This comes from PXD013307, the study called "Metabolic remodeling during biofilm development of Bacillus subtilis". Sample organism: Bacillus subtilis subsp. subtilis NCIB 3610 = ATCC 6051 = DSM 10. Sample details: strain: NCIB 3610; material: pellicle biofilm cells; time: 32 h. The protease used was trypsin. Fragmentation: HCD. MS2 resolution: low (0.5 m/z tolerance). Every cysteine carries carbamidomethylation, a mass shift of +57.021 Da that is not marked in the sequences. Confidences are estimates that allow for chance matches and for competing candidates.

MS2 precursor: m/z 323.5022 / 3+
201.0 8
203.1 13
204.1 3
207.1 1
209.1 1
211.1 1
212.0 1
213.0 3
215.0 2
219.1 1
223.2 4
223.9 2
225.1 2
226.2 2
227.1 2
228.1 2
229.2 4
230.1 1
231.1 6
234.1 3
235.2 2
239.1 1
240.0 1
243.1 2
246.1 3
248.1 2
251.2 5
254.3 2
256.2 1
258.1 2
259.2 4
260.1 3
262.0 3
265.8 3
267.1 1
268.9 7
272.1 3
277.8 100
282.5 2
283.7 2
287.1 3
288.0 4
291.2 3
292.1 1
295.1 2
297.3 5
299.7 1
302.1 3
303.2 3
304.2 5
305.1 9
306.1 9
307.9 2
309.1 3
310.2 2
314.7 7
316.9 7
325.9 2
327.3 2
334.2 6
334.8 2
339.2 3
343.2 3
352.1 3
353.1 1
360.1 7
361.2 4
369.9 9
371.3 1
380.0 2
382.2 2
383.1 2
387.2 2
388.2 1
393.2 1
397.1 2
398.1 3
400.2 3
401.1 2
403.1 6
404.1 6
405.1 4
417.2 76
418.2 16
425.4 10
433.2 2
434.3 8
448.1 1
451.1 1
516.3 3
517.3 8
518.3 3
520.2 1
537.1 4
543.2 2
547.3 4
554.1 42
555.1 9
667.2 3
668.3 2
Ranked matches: {"TEAIHGNAR": "firm"}
Chemical formula: C39H65N15O14
Mass error: +1.3 ppm
Matched intensity: 55%
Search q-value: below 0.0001
Protein: Aspartokinase 2 (lysC, P08495)
Residues: 104-112
Identified fragments: 203.1 (a2), 231.1 (b2), 246.1 (y2), 277.8 (y5 2+), 302.1 (b3), 305.1 (b6 2+), 360.1 (y3), 369.9 (y7 2+), 417.2 (y4), 418.2 (y4 isotope), 425.4 (y8-H2O 2+), 554.1 (y5), 555.1 (y5 isotope)